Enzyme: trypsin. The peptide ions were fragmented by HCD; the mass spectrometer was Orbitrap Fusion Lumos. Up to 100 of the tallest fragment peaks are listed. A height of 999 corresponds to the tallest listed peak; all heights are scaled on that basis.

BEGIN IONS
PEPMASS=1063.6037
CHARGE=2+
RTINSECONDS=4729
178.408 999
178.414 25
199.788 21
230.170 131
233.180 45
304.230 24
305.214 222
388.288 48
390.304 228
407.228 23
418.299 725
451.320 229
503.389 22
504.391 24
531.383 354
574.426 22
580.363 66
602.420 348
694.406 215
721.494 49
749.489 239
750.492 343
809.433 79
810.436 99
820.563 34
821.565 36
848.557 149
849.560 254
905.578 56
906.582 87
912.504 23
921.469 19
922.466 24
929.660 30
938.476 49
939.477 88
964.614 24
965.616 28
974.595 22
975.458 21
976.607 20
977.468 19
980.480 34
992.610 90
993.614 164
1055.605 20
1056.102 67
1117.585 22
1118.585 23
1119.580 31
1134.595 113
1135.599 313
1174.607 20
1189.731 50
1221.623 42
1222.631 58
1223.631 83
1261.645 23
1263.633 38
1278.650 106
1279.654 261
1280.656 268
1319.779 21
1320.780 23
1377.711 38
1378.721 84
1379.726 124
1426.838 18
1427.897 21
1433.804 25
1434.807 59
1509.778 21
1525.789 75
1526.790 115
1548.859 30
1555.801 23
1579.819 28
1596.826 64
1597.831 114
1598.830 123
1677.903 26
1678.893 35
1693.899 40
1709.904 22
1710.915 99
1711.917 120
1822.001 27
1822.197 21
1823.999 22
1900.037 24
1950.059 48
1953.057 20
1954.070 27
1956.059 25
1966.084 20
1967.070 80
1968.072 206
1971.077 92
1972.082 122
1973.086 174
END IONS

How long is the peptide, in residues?
14 residues in total.

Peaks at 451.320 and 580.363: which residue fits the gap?
Gap of 129.043 observed, consistent with residue mass 129.043 for glutamate (E).

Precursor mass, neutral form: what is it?
2125.193 Da, i.e. (m/z − 1.00728) × 2.

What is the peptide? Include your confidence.
1) (tmtpro)-IIAFVGSPVEDNEK(tmtpro) | high, 99%

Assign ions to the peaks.
451.320 -> y1; 580.363 -> y2; 694.406 -> y3; 809.433 -> y4; 938.476 -> y5; 1134.595 -> y7; 1221.623 -> y8; 1278.650 -> y9; 1377.711 -> y10; 418.299 -> b1; 531.383 -> b2; 602.420 -> b3; 749.489 -> b4; 848.557 -> b5; 905.578 -> b6; 992.610 -> b7; 974.595 -> b7-H2O; 390.304 -> a1; 503.389 -> a2; 574.426 -> a3; 721.494 -> a4; 820.563 -> a5; 964.614 -> a7; 305.214 -> cleaved tag; 821.565 -> a5 isotope; 965.616 -> a7 isotope; 1222.631 -> y8 isotope; 1223.631 -> y8 2nd isotope

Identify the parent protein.
26S proteasome non-ATPase regulatory subunit 4 (PSMD4, P55036), residues 109 to 122.

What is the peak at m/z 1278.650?
m/z 1278.650: y9, the last 9 residues (GSPVEDNEK), charge 1+.